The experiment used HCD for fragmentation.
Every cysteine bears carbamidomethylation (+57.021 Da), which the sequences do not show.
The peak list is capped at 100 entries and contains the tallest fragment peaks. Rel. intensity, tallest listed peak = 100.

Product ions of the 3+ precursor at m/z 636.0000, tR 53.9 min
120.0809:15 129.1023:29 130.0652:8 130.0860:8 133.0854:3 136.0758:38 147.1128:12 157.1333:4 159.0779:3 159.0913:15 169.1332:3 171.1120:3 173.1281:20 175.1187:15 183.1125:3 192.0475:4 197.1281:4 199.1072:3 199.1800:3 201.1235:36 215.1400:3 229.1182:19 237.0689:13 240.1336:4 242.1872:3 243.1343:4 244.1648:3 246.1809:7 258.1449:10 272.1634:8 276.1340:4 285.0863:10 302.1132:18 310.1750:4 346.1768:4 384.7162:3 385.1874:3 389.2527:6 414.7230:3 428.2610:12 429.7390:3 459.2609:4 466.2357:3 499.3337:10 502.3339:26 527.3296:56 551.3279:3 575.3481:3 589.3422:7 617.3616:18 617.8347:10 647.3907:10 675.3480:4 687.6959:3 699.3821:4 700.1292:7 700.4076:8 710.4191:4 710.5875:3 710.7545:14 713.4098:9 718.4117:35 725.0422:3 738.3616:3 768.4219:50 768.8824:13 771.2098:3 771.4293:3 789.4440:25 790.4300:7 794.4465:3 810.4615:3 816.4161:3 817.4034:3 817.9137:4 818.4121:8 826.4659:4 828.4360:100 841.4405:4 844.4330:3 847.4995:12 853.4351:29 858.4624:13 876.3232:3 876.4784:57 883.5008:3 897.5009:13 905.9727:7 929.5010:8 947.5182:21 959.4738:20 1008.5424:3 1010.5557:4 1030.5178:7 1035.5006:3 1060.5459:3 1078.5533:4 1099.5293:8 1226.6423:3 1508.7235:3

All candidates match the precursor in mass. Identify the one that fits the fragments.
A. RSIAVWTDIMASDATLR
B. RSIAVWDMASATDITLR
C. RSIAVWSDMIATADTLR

The answer is RSIAVWDMASATDITLR, option B. Counting the matched b and y ions gives 6 for A, 16 for B and 5 for C.

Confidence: almost certain
Peaks accounted for: 828.4360 is b7 | 876.4784 is y8 | 527.3296 is b5 | 201.1235 is internal SI | 718.4117 is y6 | 502.3339 is y4 | 789.4440 is y7 | 947.5182 is y9 | 959.4738 is b8 | 173.1281 is internal SI-CO | 229.1182 is internal DI | 617.3616 is y5 | 302.1132 is internal WD | 159.0913 is imm. W | 175.1187 is y1 | 858.4624 is y8-H2O | 428.2610 is b4 | 499.3337 is a5 | 713.4098 is b6 | 700.4076 is y6-H2O | 929.5010 is y9-H2O | 1099.5293 is b10-H2O | 1030.5178 is b9 | 389.2527 is y3 | 197.1281 is internal IT-H2O | 1078.5533 is y10 | 215.1400 is internal IT | 414.7230 is b7(2+) | 159.0779 is internal AS | 1060.5459 is y10-H2O | 171.1120 is internal AV | 183.1125 is internal SI-H2O | 771.4293 is y7-H2O | 429.7390 is y8-H2O(2+)